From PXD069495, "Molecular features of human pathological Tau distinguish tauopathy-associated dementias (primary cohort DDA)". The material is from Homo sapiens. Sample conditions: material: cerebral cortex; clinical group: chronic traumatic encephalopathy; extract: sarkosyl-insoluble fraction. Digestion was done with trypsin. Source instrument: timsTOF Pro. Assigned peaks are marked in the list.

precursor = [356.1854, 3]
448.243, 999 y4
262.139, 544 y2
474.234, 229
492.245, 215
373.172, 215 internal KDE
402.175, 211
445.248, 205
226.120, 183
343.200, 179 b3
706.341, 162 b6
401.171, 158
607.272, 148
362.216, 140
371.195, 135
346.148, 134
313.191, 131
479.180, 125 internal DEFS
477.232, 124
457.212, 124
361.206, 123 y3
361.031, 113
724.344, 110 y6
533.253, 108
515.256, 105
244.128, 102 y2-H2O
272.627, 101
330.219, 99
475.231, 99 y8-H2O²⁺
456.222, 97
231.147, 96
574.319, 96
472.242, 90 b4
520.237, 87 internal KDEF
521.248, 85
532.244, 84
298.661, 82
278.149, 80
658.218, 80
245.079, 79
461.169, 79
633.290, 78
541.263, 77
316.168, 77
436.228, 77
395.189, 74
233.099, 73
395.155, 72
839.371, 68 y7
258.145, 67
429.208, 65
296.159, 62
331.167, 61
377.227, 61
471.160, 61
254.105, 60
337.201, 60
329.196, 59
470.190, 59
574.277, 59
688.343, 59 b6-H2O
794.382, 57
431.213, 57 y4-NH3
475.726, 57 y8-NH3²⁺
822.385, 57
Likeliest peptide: VKDEFSVDK (confidence 0.99)
Modified residues: none
Elemental formula: C47H75N11O17
Theoretical neutral mass: 1065.5342 Da
Error: +0.1 ppm
Matched intensity: 39%
Cleavages seen: 6 of 8
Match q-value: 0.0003
From protein: Microtubule-associated protein 2 (MAP2, P11137)
Protein positions: 925-933
Organism: Homo sapiens
Precursor neutral mass: 1065.534 Da
Residues the ladder does not order: V1-K2, D8-K9